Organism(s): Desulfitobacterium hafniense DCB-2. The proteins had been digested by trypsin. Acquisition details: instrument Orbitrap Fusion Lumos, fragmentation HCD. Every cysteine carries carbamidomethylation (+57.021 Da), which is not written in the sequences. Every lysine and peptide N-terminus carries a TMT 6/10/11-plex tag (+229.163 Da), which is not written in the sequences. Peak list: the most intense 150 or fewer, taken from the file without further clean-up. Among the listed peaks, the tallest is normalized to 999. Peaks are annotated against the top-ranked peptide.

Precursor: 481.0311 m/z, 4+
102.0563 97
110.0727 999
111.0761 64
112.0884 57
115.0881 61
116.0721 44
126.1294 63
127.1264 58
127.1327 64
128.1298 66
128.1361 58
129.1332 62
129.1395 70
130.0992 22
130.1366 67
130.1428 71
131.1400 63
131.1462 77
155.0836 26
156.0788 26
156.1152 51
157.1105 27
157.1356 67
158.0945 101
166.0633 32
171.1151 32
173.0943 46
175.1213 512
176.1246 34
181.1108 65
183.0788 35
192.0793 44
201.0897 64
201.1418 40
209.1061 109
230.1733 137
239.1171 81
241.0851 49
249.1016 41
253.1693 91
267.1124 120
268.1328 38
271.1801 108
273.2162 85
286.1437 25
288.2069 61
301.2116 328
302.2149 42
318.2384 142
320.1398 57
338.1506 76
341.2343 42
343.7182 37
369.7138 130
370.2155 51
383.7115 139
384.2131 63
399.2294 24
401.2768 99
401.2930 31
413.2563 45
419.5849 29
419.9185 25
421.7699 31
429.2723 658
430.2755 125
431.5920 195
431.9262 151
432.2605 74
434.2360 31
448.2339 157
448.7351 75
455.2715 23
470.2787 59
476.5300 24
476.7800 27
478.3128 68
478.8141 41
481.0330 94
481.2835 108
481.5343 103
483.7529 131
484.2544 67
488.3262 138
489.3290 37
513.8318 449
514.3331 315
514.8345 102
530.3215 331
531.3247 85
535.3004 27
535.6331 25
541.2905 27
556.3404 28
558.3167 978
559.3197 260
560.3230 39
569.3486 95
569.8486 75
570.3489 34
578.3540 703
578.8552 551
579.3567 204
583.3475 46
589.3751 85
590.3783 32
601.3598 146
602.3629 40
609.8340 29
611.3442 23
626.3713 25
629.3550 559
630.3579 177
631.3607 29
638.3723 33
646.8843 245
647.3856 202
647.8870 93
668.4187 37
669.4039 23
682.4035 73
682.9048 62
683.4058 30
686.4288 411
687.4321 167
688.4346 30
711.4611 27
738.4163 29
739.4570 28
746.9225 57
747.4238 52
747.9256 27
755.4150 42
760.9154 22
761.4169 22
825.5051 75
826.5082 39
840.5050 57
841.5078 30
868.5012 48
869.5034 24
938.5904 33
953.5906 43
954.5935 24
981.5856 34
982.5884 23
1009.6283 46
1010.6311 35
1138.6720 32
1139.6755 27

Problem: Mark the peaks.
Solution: imm(E) 102.0563; imm(H) 110.0727; imm(H) isotope 111.0761; imm(R-NH3) 112.0884; reporter ion 126.1294; reporter ion 127.1264; reporter ion 127.1327; reporter ion 128.1298; reporter ion 128.1361; reporter ion 129.1332; reporter ion 129.1395; reporter ion 130.1366; reporter ion 130.1428; reporter ion 131.1400; reporter ion 131.1462; y1-H2O+ 157.1105; y1-NH3+ 158.0945; int. EA-CO 173.0943; y1+ 175.1213; y1+ isotope 176.1246; int. AH-CO 181.1108; int. EA-H2O 183.0788; int. EA 201.0897; int. AH 209.1061; whole tag 230.1733; int. HE-CO 239.1171; int. HE-H2O 249.1016; int. HE 267.1124; int. PTS-H2O 268.1328; y2-NH3+ 271.1801; a1+ 273.2162; int. PTS 286.1437; y2+ 288.2069; b1+ 301.2116; b1+ isotope 302.2149; int. EAH-H2O 320.1398; int. EAH 338.1506; int. AIR 341.2343; y6++ 343.7182; b5++ 383.7115; b5++ isotope 384.2131; int. PTSI 399.2294; a2+ 401.2768; y3+ 401.2930; y7-NH3++ 413.2563; y7++ 421.7699; b2+ 429.2723; b2+ isotope 430.2755; y11+++ 431.5920; y11+++ isotope 431.9262; y11+++ 2nd isotope 432.2605; b6++ 448.2339; b6++ isotope 448.7351; y12+++ 455.2715; int. EAIR 470.2787; p-H2O++++ 476.5300; p-NH3++++ 476.7800; y8++ 478.3128; y8++ isotope 478.8141; p++++ 481.0330; p++++ isotope 481.2835; p++++ 2nd isotope 481.5343; b7++ 483.7529; b7++ isotope 484.2544; y4+ 488.3262; y4+ isotope 489.3290; y9++ 513.8318; y9++ isotope 514.3331; y9++ 2nd isotope 514.8345; a3+ 530.3215; a3+ isotope 531.3247; b3-NH3+ 541.2905; b3+ 558.3167; b3+ isotope 559.3197; b3+ 2nd isotope 560.3230; y10-H2O++ 569.3486; y10-H2O++ isotope 569.8486; y10-H2O++ 2nd isotope 570.3489; y10++ 578.3540; y10++ isotope 578.8552; y10++ 2nd isotope 579.3567; y5+ 589.3751; y5+ isotope 590.3783; a4+ 601.3598; a4+ isotope 602.3629; b9-NH3++ 609.8340; b4-H2O+ 611.3442; b4+ 629.3550; b4+ isotope 630.3579; b4+ 2nd isotope 631.3607; y11-NH3++ 638.3723; y11++ 646.8843; y11++ isotope 647.3856; y11++ 2nd isotope 647.8870; y6-H2O+ 668.4187; y6-NH3+ 669.4039; y12++ 682.4035; y12++ isotope 682.9048; y12++ 2nd isotope 683.4058; y6+ 686.4288; y6+ isotope 687.4321; y6+ 2nd isotope 688.4346; y13-NH3++ 738.4163; y13++ 746.9225; y13++ isotope 747.4238; y13++ 2nd isotope 747.9256; b12++ 760.9154; b12++ isotope 761.4169; y7-NH3+ 825.5051; y7-NH3+ isotope 826.5082; y8-NH3+ 938.5904; y9-NH3+ 1009.6283; y9-NH3+ isotope 1010.6311; y10-NH3+ 1138.6720; y10-NH3+ isotope 1139.6755

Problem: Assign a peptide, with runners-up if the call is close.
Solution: AQEAHEAIRPTSILR (confident, 99%)